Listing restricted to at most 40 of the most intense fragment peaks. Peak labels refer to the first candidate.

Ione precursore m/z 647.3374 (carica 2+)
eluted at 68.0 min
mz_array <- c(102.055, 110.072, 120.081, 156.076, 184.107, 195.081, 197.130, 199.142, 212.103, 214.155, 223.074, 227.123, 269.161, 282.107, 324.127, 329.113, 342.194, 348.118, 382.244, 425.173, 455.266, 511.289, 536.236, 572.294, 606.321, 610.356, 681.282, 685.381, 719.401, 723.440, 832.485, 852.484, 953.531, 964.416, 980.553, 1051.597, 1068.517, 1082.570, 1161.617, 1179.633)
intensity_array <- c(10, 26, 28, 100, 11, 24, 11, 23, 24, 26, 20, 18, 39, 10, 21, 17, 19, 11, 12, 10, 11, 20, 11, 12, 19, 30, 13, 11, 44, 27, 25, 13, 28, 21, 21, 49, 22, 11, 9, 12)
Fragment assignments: y1 (156.08) | y2 (269.16) | y5 (610.36) | y8 (953.53) | y6 (723.44) | immonium H (110.07) | b2 (212.10) | y4 (511.29) | y7 (852.48) | y3 (382.24) | y10 (1179.63) | a2 (184.11) | y9 (1082.57) | immonium E (102.06) | y10-18 (1161.62)
ID: NPETEIVEILH, probability 99%
Modified residues: none; Monoisotopic mass: 1292.6612 Da; Error: -0.8 ppm; Backbone bonds with an ion: 10 of 10; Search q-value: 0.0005; Measured neutral mass: 1292.660 Da; Specificity: one end was not made by the enzyme; Residues whose order the peaks leave open: none

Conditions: Taxonomy: Acipenser baerii. The sample was digested using trypsin. MS instrument: Orbitrap Exploris 480.